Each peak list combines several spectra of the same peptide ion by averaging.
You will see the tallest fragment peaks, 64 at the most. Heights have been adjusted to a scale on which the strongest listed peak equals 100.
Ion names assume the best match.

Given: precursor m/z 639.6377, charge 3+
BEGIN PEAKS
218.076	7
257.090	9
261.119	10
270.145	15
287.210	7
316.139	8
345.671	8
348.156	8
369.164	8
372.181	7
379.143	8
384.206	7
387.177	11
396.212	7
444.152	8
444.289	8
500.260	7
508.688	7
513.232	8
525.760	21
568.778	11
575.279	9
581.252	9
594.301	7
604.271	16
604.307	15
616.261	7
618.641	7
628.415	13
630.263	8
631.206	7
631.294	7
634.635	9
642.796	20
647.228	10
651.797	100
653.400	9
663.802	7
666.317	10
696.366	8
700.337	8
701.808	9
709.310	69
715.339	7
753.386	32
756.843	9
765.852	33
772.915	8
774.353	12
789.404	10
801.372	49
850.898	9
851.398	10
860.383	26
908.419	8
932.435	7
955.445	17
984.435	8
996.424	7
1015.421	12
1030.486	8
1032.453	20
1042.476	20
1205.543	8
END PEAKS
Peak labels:
444.29,y4
696.37,y6
753.39,y7
955.45,y9
1042.48,y10
1205.54,y11
651.80,y12^2+
709.31,y13^2+
765.85,y14^2+
801.37,y15^2+
850.90,y16^2+
908.42,y17^2+
316.14,b3
387.18,b4
500.26,b5
851.40,y8-NH3
513.23,y10-NH3^2+
642.80,y12-H2O^2+
756.84,y14-H2O^2+
369.16,b4-H2O
261.12,internal-PY
Best candidate: TDVALDPYSSDGHDGIVR (near certain)
PTMs: none | Explained intensity: 52%

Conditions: The biological source of the sample is Zea mays. These are CID spectra.